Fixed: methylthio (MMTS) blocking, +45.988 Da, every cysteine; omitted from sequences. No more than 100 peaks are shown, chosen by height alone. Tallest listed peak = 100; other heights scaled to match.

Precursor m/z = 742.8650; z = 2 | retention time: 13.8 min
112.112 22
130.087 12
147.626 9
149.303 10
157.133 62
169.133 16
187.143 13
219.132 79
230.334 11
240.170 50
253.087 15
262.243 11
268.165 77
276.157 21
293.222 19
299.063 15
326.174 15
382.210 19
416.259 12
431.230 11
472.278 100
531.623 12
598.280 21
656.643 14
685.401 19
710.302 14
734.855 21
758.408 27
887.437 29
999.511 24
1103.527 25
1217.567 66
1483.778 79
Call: [+26.0157]-LQNTDEGTQPVEK, probability 0.85
Mods: an acetaldehyde adduct on the N-terminus | Share of listed intensity explained: 52% | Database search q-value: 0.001
Explained peaks:
112.112	a1
130.087	y1-17
240.170	a2
268.165	b2
276.157	y2
326.174	PVE internal
382.210	b3
472.278	y4
598.280	b5
710.302	b6-17
758.408	y7
887.437	y8
1103.527	y10
1217.567	y11

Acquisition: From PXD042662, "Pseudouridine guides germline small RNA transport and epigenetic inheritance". Taxonomy: Arabidopsis thaliana. Recorded for this sample: extract: anti-GFP immunoprecipitation. Protease used: trypsin. MS instrument: Orbitrap Exploris 480.